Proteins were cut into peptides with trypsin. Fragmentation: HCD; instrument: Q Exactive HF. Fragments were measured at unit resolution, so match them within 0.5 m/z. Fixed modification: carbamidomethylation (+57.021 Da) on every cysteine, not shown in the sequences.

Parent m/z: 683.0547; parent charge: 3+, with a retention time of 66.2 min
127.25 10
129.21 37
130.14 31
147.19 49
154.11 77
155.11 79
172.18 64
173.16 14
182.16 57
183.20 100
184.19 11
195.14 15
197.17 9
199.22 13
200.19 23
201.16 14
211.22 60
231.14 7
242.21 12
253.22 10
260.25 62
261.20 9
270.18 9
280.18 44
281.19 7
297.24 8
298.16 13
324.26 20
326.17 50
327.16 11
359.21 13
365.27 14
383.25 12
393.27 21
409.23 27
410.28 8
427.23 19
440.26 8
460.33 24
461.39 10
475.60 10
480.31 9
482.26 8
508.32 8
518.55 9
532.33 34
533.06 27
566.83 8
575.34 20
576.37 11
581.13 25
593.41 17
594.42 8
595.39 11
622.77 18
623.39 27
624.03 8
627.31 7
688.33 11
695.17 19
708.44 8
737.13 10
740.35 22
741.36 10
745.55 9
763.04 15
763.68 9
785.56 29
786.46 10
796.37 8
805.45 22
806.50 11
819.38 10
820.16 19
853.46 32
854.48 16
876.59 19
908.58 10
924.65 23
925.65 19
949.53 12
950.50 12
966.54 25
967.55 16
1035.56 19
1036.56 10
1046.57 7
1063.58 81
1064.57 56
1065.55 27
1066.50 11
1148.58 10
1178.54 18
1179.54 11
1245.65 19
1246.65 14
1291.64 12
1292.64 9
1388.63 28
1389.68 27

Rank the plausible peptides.
QAPLIIRPDSGNPLDTVLK
Reliability: confident
Next best: n/a

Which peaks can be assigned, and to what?
129.21 y1-18; 147.19 y1; 172.18 a2; 182.16 b2-18; 183.20 b2-17; 200.19 b2; 231.14 y4^2; 242.21 y2-18; 260.25 y2; 280.18 b3-17; 297.24 b3; 359.21 y3; 393.27 b4-17 or y7^2; 460.33 y4; 461.39 y4 iso1; 575.34 y5; 688.33 y6; 737.13 b14^2; 763.04 y14^2; 785.56 y7; 786.46 y7 iso1; 819.38 y15^2; 924.65 y17^2; 1148.58 b11

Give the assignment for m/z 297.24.
The ion b3 accounts for m/z 297.24: the first 3 residues (QAP), charge 1+.

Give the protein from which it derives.
Nicotinamide phosphoribosyltransferase (NAMPT, P43490), residues 305 to 323.